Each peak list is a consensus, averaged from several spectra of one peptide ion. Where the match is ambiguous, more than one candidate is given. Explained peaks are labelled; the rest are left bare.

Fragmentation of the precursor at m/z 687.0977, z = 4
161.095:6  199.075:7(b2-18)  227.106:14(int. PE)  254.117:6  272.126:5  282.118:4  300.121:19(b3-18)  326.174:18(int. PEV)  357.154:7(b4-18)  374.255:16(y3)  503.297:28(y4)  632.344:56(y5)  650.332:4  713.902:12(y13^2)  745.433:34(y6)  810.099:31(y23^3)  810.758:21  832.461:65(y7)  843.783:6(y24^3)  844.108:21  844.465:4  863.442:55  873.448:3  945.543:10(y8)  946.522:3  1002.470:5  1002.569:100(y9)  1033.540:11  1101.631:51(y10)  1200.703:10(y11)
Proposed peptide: (+42.01)-SSTGGDDGAKKSWPEVVGLSLEEAKR
Conf.: likely, 80%

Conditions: Taxon: Zea mays. Fragmentation mode: CID.